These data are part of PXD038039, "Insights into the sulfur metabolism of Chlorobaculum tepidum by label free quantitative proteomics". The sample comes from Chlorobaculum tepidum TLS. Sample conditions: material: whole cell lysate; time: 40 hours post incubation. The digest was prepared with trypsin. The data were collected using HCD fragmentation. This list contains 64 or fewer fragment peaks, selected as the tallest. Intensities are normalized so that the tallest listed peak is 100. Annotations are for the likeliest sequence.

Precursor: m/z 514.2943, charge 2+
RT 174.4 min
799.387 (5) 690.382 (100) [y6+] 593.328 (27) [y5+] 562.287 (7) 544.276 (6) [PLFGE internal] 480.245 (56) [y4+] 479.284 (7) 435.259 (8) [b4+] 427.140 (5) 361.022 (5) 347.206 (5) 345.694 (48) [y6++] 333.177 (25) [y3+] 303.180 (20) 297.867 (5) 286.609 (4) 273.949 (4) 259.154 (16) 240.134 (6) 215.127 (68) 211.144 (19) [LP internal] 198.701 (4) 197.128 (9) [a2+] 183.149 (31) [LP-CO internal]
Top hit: (-17.03)-QLLPLFGEK (confidence 0.99)
Modifications: cyclisation to pyroglutamate on the N-terminus
Elemental formula: C50H78N10O13
Monoisotopic mass: 1026.5750 Da
Matched intensity: 67%
From protein: mannose-1-phosphate guanylyltransferase (CT0309, Q8KFL7)
Protein positions: 27-35
Protein's organism: Chlorobaculum tepidum
Observed mass: 1026.574 Da
Order not fixed by the main ion series: Q1-L3, G7-K9